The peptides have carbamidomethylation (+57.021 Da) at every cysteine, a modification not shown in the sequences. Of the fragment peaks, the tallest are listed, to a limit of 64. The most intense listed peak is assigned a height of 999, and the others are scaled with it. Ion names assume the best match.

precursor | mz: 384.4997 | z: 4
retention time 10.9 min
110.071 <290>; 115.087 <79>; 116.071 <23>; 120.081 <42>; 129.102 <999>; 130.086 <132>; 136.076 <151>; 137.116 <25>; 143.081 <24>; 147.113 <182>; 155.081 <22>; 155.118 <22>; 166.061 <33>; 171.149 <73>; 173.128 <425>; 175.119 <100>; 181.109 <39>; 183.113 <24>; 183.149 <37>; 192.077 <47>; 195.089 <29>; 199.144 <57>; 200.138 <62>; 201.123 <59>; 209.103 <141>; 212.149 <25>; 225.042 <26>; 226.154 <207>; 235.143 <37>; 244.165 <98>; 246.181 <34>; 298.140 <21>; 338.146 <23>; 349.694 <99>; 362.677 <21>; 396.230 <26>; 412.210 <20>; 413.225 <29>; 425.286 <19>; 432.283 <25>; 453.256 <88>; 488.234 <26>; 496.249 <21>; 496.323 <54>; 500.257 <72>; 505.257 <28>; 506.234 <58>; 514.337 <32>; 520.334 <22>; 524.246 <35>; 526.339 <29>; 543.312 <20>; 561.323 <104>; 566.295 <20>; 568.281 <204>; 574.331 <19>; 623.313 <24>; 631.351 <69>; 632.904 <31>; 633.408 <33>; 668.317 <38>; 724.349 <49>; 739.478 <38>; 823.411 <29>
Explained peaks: y(1) 147.113 | y(2) 244.165 | y(5) 514.337 | y(7) 739.478 | y(10)²⁺ 520.334 | y(12)²⁺ 632.904 | b(2) 143.081 | b(5) 496.323 | y(1)-H2O 129.102 | y(1)-NH3 130.086 | y(2)-H2O 226.154 | y(4)-H2O 425.286 | a(2) 115.087 | y(12)²⁺+i 633.408
Hits:
* AAKPKTAKPKAAKPK	90%
Modified residues: none
Theoretical neutral mass: 1533.9719 Da
Precursor mass error: -1.4 ppm
Explained intensity: 39%
Backbone bonds with an ion: 7 of 14
Protein's organism: Homo sapiens
Neutral mass: 1533.970 Da
Order not shown by the fragments: P4-K5, T6-K8, P9-K10, A11-K13

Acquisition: The sample was prepared from Homo sapiens. The sample: material: cultured cells; fraction: HILIC fraction 14. Digestion protease: trypsin. The method of fragmentation was HCD.